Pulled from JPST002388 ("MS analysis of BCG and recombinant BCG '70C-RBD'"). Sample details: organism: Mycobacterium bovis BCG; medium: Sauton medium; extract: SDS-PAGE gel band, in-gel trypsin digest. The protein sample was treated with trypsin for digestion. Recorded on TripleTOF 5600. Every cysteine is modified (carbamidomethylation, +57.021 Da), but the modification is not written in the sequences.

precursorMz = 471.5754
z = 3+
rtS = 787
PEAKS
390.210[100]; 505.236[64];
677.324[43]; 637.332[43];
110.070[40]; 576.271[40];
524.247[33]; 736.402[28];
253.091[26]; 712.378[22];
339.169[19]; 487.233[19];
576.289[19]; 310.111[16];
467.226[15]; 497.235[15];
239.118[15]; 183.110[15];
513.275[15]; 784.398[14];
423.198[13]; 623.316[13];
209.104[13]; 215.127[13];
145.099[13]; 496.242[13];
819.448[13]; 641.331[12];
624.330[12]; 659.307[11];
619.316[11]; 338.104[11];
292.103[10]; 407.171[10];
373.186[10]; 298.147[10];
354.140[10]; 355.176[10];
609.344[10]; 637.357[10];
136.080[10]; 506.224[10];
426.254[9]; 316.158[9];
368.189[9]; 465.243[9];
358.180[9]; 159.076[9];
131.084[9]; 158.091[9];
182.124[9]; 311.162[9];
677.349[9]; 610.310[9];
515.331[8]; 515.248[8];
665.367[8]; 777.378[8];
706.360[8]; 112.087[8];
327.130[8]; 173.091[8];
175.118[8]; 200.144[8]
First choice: ITHDGIVTADGTGR - firm, 99%
Calculated monoisotopic mass: 1411.7056 Da; Mass error: -0.8 ppm; Share of listed intensity explained: 59%; Backbone bonds with an ion: 8 of 13; Measured neutral mass: 1411.704 Da
Assigned peaks:
y1: 175.12
y4: 390.21
y5: 505.24
y6: 576.27
y7: 677.32
y7++: 339.17
b4: 467.23
b5: 524.25
b6: 637.33
b7: 736.40
y1-NH3: 158.09
y3-NH3: 316.16
y4-NH3: 373.19
y5-H2O: 487.23
y7-H2O: 659.31
y10-NH3++: 465.24
b6-H2O: 619.32
b8-H2O: 819.45
TA-CO internal: 145.10
GT internal: 159.08
TA internal: 173.09
HD internal: 253.09
THD internal: 354.14
HDGI internal: 423.20
immonium H: 110.07
immonium R-NH3: 112.09